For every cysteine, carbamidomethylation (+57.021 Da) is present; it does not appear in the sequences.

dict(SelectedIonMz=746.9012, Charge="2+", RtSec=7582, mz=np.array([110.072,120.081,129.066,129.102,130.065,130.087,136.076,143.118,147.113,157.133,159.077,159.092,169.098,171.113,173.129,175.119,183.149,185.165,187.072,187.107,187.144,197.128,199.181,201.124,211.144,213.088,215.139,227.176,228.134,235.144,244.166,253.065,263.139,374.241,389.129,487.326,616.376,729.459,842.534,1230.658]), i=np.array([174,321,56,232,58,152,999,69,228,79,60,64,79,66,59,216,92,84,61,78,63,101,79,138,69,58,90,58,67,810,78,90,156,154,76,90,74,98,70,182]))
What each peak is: y1 = 147.11, y4 = 374.24, y5 = 487.33, y6 = 616.38, y7 = 729.46, y8 = 842.53, y12 = 1230.66, b2 = 263.14, y1-H2O = 129.10, y1-NH3 = 130.09, a2 = 235.14, int IG-CO = 143.12, int GE-CO = 159.08, int VS-H2O = 169.10, int IG = 171.11, int GE = 187.07, int VS = 187.11, int II-CO = 199.18, int II = 227.18, int IGG = 228.13, int SDGE = 389.13, Imm-Y = 136.08
Top candidate: YVSDGEIIEIGGLK
Match probability: 0.99
PTMs: none
Precursor mass error: +3.9 ppm
Explained intensity: 68%
Taxon: Caenorhabditis elegans
Precursor neutral mass: 1491.788 Da
Order not shown by the fragments: Y1-V2, S3-E6, G11-L13

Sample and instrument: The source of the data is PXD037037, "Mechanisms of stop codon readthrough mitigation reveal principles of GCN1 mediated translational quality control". The study's record names Caenorhabditis elegans and Homo sapiens. Proteins were digested with trypsin. Instrument: Q Exactive HF (fragmentation by HCD).